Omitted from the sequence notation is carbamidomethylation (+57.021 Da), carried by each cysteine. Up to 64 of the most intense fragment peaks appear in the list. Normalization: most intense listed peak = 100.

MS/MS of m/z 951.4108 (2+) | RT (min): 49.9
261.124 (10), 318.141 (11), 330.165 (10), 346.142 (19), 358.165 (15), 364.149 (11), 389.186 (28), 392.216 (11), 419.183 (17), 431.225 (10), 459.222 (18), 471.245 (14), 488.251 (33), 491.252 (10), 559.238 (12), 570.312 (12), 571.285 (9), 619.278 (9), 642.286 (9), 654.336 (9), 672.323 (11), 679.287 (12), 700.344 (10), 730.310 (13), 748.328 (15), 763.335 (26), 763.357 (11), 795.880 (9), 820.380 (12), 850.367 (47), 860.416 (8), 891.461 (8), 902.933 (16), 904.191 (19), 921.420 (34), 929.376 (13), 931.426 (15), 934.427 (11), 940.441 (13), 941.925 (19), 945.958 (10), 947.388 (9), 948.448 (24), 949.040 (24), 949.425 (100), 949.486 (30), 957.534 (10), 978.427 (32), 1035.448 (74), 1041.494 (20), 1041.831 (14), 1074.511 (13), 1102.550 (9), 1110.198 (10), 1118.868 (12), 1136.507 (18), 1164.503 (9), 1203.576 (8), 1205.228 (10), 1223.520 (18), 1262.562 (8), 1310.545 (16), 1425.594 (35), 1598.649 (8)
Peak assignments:
y3 +DER: 419.18
y6 +GTW: 763.34
y7 +S: 850.37
y8 +A: 921.42
y9 +G: 978.43
y10 +G: 1035.45
y11 +T: 1136.51
y12 +S: 1223.52
y13 +S: 1310.55
y14 +D: 1425.59
b3 +DFT: 364.15
b6 +IDS: 679.29
b16: 1598.65
b3-H2O: 346.14
b4-H2O: 459.22
b7-H2O: 748.33
internal TID: 330.17
Likeliest peptide: DFTIDSSTGGASGTWDER (firm)
Formula: C79H116N22O33 | Theoretical neutral mass: 1900.8075 Da | Share of listed intensity explained: 37% | Bonds covered: 12 of 17 | Neutral mass: 1900.807 Da | Stretches of unproven order: D1-T3, G13-W15, E17-R18

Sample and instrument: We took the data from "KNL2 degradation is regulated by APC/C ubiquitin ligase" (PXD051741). Species: Arabidopsis thaliana. The sample: extract: IgG bead affinity purification, in-gel tryptic digest. Digestion enzyme: trypsin. The peptides were measured on maXis.